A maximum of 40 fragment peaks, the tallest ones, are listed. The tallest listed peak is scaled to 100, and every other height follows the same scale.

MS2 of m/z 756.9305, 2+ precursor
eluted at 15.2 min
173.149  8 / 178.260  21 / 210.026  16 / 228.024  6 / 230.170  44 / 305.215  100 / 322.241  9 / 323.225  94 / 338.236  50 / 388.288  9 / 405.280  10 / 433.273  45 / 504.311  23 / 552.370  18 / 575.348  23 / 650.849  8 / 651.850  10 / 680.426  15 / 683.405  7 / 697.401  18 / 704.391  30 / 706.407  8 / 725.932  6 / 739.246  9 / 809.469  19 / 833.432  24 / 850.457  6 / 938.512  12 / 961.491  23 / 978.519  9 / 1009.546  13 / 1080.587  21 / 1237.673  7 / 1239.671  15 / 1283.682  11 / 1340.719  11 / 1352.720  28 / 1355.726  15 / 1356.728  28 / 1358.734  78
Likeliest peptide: (tmtpro)-QAAEEQK(tmtpro)T (99%)
Modified residues: a TMTpro tag on the N-terminus and a TMTpro tag on K7 | Molecular formula: C52[13C]14H111N13[15N]4O22 | Bonds covered: 7 of 7 | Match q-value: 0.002 | Organism: Mus musculus | Observed mass: 1511.846 Da | Specificity: one end was not made by the enzyme | Order not fixed by the main ion series: none
Peaks accounted for:
305.215,cleaved tag
405.280,a1
433.273,b1
504.311,b2
552.370,y2
575.348,b3
680.426,y3
697.401,b7 2+
704.391,b4
809.469,y4
833.432,b5
938.512,y5
961.491,b6
1009.546,y6
1080.587,y7

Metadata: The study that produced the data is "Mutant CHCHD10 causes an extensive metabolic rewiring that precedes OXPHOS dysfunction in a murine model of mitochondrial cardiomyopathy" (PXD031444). The sample was taken from Mus musculus. Sample conditions: material: heart. Proteins were digested with trypsin. Instrument = Orbitrap Fusion Lumos; fragmentation = HCD.